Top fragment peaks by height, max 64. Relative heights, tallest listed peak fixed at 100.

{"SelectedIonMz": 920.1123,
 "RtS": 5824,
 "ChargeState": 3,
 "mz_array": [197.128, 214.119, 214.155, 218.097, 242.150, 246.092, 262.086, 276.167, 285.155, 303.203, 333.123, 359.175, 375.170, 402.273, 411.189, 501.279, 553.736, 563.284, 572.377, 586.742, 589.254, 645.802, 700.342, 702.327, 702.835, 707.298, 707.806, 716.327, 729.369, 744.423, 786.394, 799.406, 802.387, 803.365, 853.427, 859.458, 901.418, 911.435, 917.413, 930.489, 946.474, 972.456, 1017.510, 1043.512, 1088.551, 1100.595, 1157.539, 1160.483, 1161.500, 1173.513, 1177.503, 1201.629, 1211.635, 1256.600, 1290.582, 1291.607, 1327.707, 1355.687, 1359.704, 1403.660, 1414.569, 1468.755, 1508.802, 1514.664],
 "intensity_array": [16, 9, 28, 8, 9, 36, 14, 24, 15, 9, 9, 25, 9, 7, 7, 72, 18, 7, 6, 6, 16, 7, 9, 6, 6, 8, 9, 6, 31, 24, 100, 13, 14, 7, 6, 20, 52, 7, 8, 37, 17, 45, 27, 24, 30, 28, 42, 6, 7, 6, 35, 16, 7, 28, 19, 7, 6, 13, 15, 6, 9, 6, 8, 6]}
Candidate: NM[+15.9949]ITGAAQMDGAILVVNAADGPMPQTR (0.65); NMITGAAQM[+15.9949]DGAILVVNAADGPMPQTR (0.30)
The doubt is over which residue is modified.
Precursor neutral mass: 2757.315 Da
Explained peaks (best match): 276.167 is y2, 501.279 is y4, 729.369 is y6, 786.394 is y7, 901.418 is y8, 972.456 is y9, 1157.539 is y11, 1256.600 is y12, 1355.687 is y13, 1468.755 is y14, 262.086 is b2, 375.170 is b3, 803.365 is b8, 1177.503 is b12, 1290.582 is b13, 1403.660 is b14, 1160.483 is b12-NH3, 214.119 is internal VN, 242.150 is internal GAI, 285.155 is internal VNA

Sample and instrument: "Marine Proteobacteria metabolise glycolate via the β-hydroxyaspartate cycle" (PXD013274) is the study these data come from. The sample under study is from Paracoccus denitrificans PD1222. The sample: strain: PD1222; material: cells; time: mid-exponential phase; extract: SDS lysate, tryptic peptides (SP3). The proteins underwent trypsin digestion. Run on Q Exactive.